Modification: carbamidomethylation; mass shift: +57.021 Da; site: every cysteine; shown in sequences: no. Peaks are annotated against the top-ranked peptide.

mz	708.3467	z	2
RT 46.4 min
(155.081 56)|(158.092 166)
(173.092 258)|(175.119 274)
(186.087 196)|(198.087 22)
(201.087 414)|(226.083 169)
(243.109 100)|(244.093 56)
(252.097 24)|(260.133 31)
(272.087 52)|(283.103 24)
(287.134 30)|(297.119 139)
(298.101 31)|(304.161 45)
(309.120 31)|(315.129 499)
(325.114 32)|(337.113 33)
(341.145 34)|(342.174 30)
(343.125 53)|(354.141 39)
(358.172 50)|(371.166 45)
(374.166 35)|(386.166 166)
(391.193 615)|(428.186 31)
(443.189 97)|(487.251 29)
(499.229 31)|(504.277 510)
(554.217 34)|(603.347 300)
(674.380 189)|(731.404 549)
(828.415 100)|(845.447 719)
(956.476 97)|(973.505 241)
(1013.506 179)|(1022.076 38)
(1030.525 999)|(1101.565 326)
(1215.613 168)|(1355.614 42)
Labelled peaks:
m/z 175.119: y1
m/z 304.161: y2
m/z 391.193: y3
m/z 504.277: y4
m/z 603.347: y5
m/z 674.380: y6
m/z 731.404: y7
m/z 845.447: y8
m/z 973.505: y9
m/z 487.251: y9++
m/z 1030.525: y10
m/z 1101.565: y11
m/z 1215.613: y12
m/z 201.087: b2
m/z 315.129: b3
m/z 386.166: b4
m/z 443.189: b5
m/z 158.092: y1-NH3
m/z 374.166: y3-NH3
m/z 828.415: y8-NH3
m/z 956.476: y9-NH3
m/z 1013.506: y10-NH3
m/z 297.119: b3-H2O
m/z 298.101: b3-NH3
m/z 554.217: b6-NH3
m/z 173.092: a2
m/z 287.134: a3
m/z 358.172: a4
m/z 186.087: int NA
m/z 226.083: int EN-H2O
m/z 243.109: int QN
m/z 244.093: int EN
m/z 342.174: int NGAV
m/z 371.166: int NAGQ
Top hit: AENAGQNGAVISER
Conf.: 99%
Other contenders: -
Chemical formula: C56H94N20O23 | Theoretical neutral mass: 1414.6801 Da | Matched intensity: 93% | Backbone bonds with an ion: 12 of 13 | Stretches of unproven order: A1-E2

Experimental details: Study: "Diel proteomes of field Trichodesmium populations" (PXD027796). Experimental condition: organism: Trichodesmium; material: colonies of mixed morphology; setting: open ocean surface, subtropical Atlantic; extract: SDS protein extract, tryptic digest. Digested with trypsin. Instrument | Q Exactive HF.